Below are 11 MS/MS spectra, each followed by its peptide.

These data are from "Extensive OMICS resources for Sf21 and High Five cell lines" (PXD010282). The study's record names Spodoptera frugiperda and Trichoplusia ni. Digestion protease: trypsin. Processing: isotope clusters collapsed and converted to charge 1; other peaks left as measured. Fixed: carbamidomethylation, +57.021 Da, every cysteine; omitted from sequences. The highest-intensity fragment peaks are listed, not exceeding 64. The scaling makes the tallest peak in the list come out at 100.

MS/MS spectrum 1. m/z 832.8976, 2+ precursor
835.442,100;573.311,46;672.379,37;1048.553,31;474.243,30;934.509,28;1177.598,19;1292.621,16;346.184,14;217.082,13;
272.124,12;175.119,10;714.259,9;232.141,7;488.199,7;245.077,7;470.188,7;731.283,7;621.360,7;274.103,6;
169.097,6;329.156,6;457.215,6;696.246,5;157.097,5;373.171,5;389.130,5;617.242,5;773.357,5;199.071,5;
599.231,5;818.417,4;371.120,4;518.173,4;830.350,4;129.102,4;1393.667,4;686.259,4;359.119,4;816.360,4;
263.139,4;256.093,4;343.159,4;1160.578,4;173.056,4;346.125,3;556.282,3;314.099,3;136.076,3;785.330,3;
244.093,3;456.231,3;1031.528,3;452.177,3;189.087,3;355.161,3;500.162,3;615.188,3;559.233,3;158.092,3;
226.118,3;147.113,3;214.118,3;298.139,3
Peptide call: VGDTDENVYVVQNGR
Match probability: 0.99
Calculated mass: 1663.7802 Da
Precursor error: +0.3 ppm
Peak assignments: 175.12 y1, 232.14 y2, 346.18 y3, 474.24 y4, 573.31 y5, 672.38 y6, 835.44 y7, 934.51 y8, 1048.55 y9, 1177.60 y10, 1292.62 y11, 1393.67 y12, 157.10 b2, 272.12 b3, 373.17 b4, 488.20 b5, 617.24 b6, 731.28 b7, 830.35 b8, 158.09 y1-NH3, 329.16 y3-NH3, 456.23 y4-H2O, 457.22 y4-NH3, 556.28 y5-NH3, 818.42 y7-NH3, 1031.53 y9-NH3, 1160.58 y10-NH3, 355.16 b4-H2O, 470.19 b5-H2O, 599.23 b6-H2O, 714.26 b7-NH3, 129.10 a2, 173.06 GD internal, 189.09 DT-CO internal, 199.07 DT-H2O internal, 214.12 NV internal, 217.08 DT internal, 244.09 EN internal, 245.08 DE internal, 256.09 GDT-H2O internal, 263.14 VY internal, 274.10 GDT internal, 343.16 ENV internal, 346.13 TDE internal, 359.12 DEN internal, 389.13 GDTD internal, 136.08 Imm-Y

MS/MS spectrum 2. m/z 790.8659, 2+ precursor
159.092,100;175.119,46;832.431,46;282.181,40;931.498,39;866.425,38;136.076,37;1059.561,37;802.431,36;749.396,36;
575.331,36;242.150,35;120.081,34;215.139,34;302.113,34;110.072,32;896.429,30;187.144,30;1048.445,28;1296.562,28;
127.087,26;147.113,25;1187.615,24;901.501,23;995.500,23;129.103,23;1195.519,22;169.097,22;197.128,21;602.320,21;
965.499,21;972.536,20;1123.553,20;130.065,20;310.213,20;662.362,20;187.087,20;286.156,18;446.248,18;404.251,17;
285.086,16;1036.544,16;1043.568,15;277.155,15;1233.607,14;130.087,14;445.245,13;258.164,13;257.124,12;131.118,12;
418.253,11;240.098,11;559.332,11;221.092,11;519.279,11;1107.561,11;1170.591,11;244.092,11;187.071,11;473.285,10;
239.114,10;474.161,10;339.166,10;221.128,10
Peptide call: GDWDAAVSLM(ox)DSAVK
Match probability: 0.99
Calculated mass: 1579.7188 Da
Precursor error: -1.0 ppm
Peak assignments: 147.11 y1, 404.25 y4, 519.28 y5, 866.43 y8, 965.50 y9, 1036.54 y10, 1107.56 y11, 474.16 b4, 129.10 y1-H2O, 130.09 y1-NH3, 802.43 y8-CH4SO, 901.50 y9-CH4SO, 972.54 y10-CH4SO, 1043.57 y11-CH4SO, 159.09 Imm-W

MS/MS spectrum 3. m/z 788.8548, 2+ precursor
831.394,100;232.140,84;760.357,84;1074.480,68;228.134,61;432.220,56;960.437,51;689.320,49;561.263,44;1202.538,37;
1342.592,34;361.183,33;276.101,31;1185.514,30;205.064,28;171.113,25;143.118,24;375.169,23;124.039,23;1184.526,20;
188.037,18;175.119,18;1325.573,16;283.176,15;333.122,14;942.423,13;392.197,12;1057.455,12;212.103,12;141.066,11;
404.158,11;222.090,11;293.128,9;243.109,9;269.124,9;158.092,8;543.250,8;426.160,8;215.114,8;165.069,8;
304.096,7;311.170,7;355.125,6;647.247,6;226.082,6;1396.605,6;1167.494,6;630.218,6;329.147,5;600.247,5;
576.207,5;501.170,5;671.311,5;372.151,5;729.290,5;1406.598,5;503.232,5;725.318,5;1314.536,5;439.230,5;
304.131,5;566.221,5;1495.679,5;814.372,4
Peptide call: VAGM(ox)QNEAAQEAEGR
Match probability: 0.99
Calculated mass: 1575.6947 Da
Precursor error: +0.2 ppm
Peak assignments: 175.12 y1, 232.14 y2, 361.18 y3, 432.22 y4, 561.26 y5, 689.32 y6, 760.36 y7, 831.39 y8, 960.44 y9, 1074.48 y10, 1202.54 y11, 1406.60 y13, 171.11 b2, 228.13 b3, 375.17 b4, 503.23 b5, 158.09 y1-NH3, 215.11 y2-NH3, 543.25 y5-H2O, 671.31 y6-H2O, 814.37 y8-NH3, 942.42 y9-H2O, 1057.46 y10-NH3, 1184.53 y11-H2O, 1185.51 y11-NH3, 1342.59 y13-CH4SO, 311.17 b4-CH4SO, 439.23 b5-CH4SO, 600.25 b6-NH3, 729.29 b7-NH3, 143.12 a2, 205.06 GM(ox) internal, 243.11 QN internal, 276.10 M(ox)Q internal, 329.15 AQE internal, 333.12 GM(ox)Q internal, 372.15 QNE internal, 404.16 AGM(ox)Q internal

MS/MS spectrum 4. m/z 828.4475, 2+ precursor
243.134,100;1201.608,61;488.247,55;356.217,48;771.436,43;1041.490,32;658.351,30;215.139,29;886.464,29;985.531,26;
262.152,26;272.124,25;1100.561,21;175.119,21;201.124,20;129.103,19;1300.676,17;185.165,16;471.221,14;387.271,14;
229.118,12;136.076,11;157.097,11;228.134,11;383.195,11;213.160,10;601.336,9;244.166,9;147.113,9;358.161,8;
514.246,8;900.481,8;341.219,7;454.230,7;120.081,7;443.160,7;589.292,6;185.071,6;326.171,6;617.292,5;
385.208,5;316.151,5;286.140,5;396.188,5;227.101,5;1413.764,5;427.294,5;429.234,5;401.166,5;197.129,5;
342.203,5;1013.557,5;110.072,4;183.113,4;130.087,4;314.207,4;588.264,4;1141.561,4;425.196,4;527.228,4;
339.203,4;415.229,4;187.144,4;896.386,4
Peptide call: LELVTDVDIGIPESR
Match probability: 0.99
Calculated mass: 1654.8778 Da
Precursor error: +1.6 ppm
Peak assignments: 175.12 y1, 262.15 y2, 488.25 y4, 601.34 y5, 658.35 y6, 771.44 y7, 886.46 y8, 985.53 y9, 1100.56 y10, 1201.61 y11, 1300.68 y12, 1413.76 y13, 243.13 b2, 356.22 b3, 471.22 y4-NH3, 215.14 a2, 183.11 VT-H2O internal, 185.17 LV-CO internal, 201.12 VT internal, 213.16 LV internal, 227.10 PE internal, 229.12 DI internal, 286.14 DIG internal, 314.21 LVT internal, 316.15 VTD internal, 342.20 ELV internal, 385.21 VDIG internal, 429.23 LVTD internal

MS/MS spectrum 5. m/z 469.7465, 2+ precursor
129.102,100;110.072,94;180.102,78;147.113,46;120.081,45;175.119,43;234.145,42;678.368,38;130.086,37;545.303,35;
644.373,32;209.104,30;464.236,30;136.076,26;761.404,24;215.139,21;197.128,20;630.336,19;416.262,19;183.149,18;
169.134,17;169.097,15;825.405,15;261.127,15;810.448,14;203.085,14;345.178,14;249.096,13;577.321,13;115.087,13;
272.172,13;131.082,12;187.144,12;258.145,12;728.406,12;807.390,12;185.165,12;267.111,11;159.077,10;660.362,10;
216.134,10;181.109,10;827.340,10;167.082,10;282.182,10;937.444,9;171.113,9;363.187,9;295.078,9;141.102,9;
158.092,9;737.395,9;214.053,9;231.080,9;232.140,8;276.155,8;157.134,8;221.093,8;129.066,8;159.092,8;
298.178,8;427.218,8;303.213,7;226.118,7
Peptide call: IM(ox)TLTESK
Match probability: 0.99
Calculated mass: 937.4790 Da
Precursor error: -0.6 ppm
Peak assignments: 147.11 y1, 234.15 y2, 363.19 y3, 464.24 y4, 577.32 y5, 678.37 y6, 825.41 y7, 261.13 b2, 129.10 y1-H2O, 130.09 y1-NH3, 216.13 y2-H2O, 345.18 y3-H2O, 660.36 y6-H2O, 761.40 y7-CH4SO, 807.39 y7-H2O, 197.13 b2-CH4SO, 298.18 b3-CH4SO

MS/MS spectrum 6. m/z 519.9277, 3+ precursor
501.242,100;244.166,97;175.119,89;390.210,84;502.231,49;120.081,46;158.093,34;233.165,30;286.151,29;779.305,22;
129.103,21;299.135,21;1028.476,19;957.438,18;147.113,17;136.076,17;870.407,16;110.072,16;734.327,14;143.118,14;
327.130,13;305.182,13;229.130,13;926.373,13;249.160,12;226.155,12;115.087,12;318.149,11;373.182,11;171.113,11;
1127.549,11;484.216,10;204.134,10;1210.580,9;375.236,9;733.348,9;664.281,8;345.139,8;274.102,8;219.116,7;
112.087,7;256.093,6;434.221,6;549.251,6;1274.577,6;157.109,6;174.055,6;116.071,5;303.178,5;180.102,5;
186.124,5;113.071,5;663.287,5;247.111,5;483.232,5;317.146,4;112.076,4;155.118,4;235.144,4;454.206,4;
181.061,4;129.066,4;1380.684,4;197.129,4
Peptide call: LGIM(ox)VASHNEDTVR
Match probability: 0.99
Calculated mass: 1556.7617 Da
Precursor error: -0.3 ppm
Peak assignments: 175.12 y1, 375.24 y3, 733.35 y6, 870.41 y7, 957.44 y8, 1028.48 y9, 1127.55 y10, 1274.58 y11, 171.11 b2, 157.11 y1-H2O, 158.09 y1-NH3, 1210.58 y11-CH4SO, 1380.68 y13-CH4SO, 143.12 a2, 318.15 GIM(ox) internal, 110.07 Imm-H, 112.09 Imm-R-NH3

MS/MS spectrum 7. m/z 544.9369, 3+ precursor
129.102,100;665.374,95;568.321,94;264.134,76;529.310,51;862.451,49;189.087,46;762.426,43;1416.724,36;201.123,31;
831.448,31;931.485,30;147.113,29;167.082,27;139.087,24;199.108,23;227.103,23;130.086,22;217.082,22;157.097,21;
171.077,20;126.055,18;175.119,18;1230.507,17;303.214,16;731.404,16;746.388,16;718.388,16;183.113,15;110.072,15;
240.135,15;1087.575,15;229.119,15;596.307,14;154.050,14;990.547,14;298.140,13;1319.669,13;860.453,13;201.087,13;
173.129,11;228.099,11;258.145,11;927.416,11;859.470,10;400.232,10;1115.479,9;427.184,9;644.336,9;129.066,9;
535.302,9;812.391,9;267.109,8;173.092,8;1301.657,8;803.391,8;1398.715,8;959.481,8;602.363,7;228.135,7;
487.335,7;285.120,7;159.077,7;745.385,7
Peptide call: SEPEAEKPTESTSLK
Match probability: 0.90
Calculated mass: 1631.7890 Da
Precursor error: -0.1 ppm
From protein: Exosome RNA helicase MTR4 (LOC126911517, A0A2H1V9T2)
Position in protein: 31-45
Peak assignments: 147.11 y1, 862.45 y8, 990.55 y9, 1319.67 y12, 1416.72 y13, 217.08 b2, 129.10 y1-H2O, 130.09 y1-NH3, 1301.66 y12-H2O, 1398.72 y13-H2O, 189.09 a2

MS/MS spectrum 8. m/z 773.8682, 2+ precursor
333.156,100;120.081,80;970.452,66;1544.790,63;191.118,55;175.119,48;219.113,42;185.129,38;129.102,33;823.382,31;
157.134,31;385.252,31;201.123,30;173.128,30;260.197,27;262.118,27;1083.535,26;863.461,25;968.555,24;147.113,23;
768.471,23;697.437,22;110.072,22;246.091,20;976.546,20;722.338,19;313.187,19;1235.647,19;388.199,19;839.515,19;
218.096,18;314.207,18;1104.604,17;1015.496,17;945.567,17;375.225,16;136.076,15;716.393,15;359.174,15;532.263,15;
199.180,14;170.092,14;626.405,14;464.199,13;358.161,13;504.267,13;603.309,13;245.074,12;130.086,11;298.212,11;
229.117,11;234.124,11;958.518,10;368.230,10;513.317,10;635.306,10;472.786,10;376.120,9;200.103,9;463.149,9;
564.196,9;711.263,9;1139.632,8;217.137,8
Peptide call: AFNMIFTSMEDLK
Match probability: 0.99
Calculated mass: 1545.7207 Da
Precursor error: +0.7 ppm
From protein: Protein claret segregational (LOC118267109, A0A2H1WLZ7)
Position in protein: 405-417
Peak assignments: 147.11 y1, 260.20 y2, 375.23 y3, 504.27 y4, 635.31 y5, 722.34 y6, 823.38 y7, 970.45 y8, 1083.54 y9, 219.11 b2, 333.16 b3, 464.20 b4, 129.10 y1-H2O, 130.09 y1-NH3, 191.12 a2, 358.16 EDL internal, 359.17 NMI internal, 376.12 MED internal, 463.15 SMED internal, 120.08 Imm-F

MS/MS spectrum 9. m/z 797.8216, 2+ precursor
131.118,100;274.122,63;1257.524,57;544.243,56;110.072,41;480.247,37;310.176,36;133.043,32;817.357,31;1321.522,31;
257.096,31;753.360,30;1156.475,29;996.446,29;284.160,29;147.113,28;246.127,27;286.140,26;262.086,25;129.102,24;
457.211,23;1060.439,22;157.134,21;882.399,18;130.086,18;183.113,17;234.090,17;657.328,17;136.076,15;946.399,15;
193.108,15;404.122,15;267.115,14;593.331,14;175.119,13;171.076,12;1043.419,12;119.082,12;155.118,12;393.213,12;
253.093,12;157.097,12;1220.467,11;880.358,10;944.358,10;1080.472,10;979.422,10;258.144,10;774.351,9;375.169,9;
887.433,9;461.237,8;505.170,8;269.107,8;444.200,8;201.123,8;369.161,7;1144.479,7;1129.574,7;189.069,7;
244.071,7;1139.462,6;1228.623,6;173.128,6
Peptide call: LCTCNECLSM(ox)YK
Match probability: 0.99
Calculated mass: 1593.6296 Da
Precursor error: -0.6 ppm
Peak assignments: 147.11 y1, 310.18 y2, 457.21 y3, 544.24 y4, 657.33 y5, 817.36 y6, 946.40 y7, 1060.44 y8, 1220.47 y9, 1321.52 y10, 274.12 b2, 375.17 b3, 129.10 y1-H2O, 130.09 y1-NH3, 393.21 y3-CH4SO, 480.25 y4-CH4SO, 593.33 y5-CH4SO, 753.36 y6-CH4SO, 882.40 y7-CH4SO, 996.45 y8-CH4SO, 1043.42 y8-NH3, 1156.48 y9-CH4SO, 1257.52 y10-CH4SO, 246.13 a2, 404.12 CNE internal, 505.17 TCNE internal, 133.04 Imm-C(cam), 136.08 Imm-Y

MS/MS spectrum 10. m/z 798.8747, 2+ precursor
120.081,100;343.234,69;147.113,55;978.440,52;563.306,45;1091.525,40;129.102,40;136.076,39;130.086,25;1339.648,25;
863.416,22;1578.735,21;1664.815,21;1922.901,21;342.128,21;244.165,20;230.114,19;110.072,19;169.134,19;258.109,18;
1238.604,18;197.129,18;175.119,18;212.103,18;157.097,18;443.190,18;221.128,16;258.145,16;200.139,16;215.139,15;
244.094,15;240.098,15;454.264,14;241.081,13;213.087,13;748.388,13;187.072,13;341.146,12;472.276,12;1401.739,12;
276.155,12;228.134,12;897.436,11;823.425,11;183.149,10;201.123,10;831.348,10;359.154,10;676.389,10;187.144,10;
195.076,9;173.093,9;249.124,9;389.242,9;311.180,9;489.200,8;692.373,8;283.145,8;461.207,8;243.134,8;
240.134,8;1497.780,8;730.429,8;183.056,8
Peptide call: QETFLDDFEEPVK
Match probability: 0.99
Calculated mass: 1595.7355 Da
Precursor error: -0.4 ppm
From protein: Cytochrome c oxidase assembly factor 3 (LOC118272340, A0A2H1VZG7)
Position in protein: 74-86
Peak assignments: 147.11 y1, 343.23 y3, 472.28 y4, 748.39 y6, 863.42 y7, 978.44 y8, 1091.53 y9, 1238.60 y10, 1339.65 y11, 258.11 b2, 359.15 b3, 129.10 y1-H2O, 130.09 y1-NH3, 454.26 y4-H2O, 240.10 b2-H2O, 241.08 b2-NH3, 341.15 b3-H2O, 342.13 b3-NH3, 489.20 b4-NH3, 831.35 b7-H2O, 230.11 a2, 169.13 PV-CO internal, 197.13 PV internal, 221.13 TF-CO internal, 249.12 TF internal, 120.08 Imm-F

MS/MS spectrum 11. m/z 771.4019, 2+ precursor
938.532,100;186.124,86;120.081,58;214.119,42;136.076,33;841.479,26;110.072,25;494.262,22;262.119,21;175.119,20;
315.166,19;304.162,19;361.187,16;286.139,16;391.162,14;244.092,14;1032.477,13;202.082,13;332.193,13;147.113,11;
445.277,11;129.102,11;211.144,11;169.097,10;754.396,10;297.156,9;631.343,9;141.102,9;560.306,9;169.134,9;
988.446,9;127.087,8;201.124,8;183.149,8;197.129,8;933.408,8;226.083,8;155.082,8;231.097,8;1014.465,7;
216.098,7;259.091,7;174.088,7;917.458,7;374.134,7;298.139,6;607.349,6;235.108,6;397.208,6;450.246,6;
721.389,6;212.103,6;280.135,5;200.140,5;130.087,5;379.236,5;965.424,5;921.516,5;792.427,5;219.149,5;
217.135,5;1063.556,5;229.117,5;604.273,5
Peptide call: NVFNEPPLADINAK
Match probability: 0.99
Calculated mass: 1540.7886 Da
Precursor error: +0.4 ppm
Peak assignments: 147.11 y1, 332.19 y3, 445.28 y4, 560.31 y5, 631.34 y6, 841.48 y8, 938.53 y9, 214.12 b2, 361.19 b3, 604.27 b5, 129.10 y1-H2O, 130.09 y1-NH3, 200.14 y2-H2O, 201.12 y2-NH3, 315.17 y3-NH3, 186.12 a2, 183.15 PL-CO internal, 211.14 PL internal, 216.10 NE-CO internal, 226.08 NE-H2O internal, 229.12 DI internal, 244.09 NE internal, 262.12 FN internal, 379.24 PPLA internal, 391.16 FNE internal, 397.21 PLAD internal, 494.26 PPLAD internal, 607.35 PPLADI internal, 120.08 Imm-F